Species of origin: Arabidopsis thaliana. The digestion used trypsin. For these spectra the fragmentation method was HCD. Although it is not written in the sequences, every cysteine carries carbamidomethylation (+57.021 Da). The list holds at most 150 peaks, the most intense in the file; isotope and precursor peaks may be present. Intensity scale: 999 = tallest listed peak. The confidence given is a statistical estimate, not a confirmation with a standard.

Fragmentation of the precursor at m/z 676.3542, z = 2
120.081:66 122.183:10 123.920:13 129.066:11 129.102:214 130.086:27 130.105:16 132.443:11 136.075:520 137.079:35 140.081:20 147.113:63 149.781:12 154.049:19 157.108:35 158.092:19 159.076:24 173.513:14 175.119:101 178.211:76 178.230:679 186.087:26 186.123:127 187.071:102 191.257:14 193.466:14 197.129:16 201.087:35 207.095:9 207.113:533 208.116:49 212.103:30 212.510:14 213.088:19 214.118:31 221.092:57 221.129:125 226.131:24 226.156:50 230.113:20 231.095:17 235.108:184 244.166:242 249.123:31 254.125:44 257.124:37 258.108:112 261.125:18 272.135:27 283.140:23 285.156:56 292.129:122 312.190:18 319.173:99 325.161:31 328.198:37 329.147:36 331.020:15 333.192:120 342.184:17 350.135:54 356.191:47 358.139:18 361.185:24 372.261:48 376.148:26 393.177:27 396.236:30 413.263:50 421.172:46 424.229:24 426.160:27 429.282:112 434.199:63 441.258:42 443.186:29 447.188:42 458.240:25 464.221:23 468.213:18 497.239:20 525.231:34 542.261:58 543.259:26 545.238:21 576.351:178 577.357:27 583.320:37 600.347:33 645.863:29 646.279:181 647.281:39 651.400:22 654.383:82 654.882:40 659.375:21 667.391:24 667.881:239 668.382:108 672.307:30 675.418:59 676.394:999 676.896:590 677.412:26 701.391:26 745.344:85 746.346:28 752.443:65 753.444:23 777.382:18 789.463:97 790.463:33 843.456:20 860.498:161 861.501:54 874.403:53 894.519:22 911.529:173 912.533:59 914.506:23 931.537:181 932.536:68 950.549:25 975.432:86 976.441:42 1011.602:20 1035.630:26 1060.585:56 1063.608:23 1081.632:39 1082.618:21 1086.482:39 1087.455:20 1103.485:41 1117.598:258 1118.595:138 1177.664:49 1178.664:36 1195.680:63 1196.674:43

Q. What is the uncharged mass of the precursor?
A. Taking the proton mass 1.00728 off the m/z and then multiplying by 2 gives 1350.694 Da.

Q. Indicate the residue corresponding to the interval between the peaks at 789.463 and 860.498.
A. It works out to 71.035, which fits alanine (A) (residue mass 71.037).

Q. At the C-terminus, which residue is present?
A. Lysine (K).

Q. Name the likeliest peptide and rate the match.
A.
* AYGEAANVFGKPK	0.99

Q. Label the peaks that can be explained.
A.
- 120.081: immonium F
- 129.102: y1-H2O
- 130.086: y1-NH3
- 130.105: y1-H2O 13C
- 136.075: immonium Y
- 137.079: immonium Y 13C
- 147.113: y1
- 207.113: a2
- 208.116: a2 13C
- 226.156: y2-H2O
- 235.108: b2
- 244.166: y2
- 257.124: int(AAN)
- 258.108: int(GEA)
- 285.156: int(ANV)
- 292.129: b3
- 329.147: int(GEAA)
- 333.192: int(FGK)
- 350.135: int(YGE)
- 356.191: int(AANV)
- 361.185: int(NVF)
- 372.261: y3
- 393.177: a4
- 421.172: b4
- 429.282: y4
- 545.238: b6-H2O
- 576.351: y5
- 577.357: y5 13C
- 789.463: y7
- 790.463: y7 13C
- 860.498: y8
- 861.501: y8 13C
- 914.506: y9-NH3
- 931.537: y9
- 932.536: y9 13C
- 1060.585: y10
- 1117.598: y11
- 1118.595: y11 13C

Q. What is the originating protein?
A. Oxygen-evolving enhancer protein 2-1, chloroplastic (PSBP1, Q42029), residues 78 to 90; it is shared, with other genes numbering 1.

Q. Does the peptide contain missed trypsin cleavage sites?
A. Zero missed sites.

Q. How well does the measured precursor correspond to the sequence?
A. The expected m/z is 676.3539, making the error +0.5 ppm.